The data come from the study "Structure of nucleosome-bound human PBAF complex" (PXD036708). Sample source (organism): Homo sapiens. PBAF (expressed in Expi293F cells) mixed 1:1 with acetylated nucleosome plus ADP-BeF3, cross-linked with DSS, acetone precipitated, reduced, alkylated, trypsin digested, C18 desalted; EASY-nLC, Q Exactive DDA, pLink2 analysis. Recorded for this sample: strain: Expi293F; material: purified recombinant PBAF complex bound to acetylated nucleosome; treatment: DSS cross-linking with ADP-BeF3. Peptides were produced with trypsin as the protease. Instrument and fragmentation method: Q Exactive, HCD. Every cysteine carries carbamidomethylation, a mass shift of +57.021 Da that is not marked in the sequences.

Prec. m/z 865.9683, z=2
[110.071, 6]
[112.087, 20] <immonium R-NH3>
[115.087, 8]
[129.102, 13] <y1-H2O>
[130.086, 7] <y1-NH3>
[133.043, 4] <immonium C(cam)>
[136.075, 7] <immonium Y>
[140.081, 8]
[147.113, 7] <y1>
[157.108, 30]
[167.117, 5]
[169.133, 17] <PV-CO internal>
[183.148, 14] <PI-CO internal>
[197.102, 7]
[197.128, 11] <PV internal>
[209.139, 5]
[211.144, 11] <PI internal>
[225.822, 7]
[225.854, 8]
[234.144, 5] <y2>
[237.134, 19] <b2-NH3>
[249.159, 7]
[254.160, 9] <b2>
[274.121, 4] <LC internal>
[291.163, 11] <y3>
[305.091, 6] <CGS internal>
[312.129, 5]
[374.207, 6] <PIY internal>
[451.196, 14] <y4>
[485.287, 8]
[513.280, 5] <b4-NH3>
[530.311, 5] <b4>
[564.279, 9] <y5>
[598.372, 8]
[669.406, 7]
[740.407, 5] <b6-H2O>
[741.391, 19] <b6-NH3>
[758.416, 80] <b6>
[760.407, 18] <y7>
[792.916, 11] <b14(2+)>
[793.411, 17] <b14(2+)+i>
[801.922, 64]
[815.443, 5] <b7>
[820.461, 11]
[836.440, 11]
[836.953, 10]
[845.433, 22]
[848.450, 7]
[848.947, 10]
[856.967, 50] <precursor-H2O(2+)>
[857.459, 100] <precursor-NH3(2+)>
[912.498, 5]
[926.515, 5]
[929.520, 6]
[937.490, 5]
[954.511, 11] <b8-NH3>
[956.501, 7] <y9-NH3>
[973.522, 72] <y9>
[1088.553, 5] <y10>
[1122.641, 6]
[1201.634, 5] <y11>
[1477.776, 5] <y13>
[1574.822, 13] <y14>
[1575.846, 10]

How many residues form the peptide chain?
It has 15 residues.

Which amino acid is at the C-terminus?
Lysine, K.

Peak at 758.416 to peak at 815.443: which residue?
The gap equals 57.027 and corresponds to glycine (G), which has a residue mass of 57.021.

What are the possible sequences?
RPIYIDGRPVLCGSK
Confidence: 99%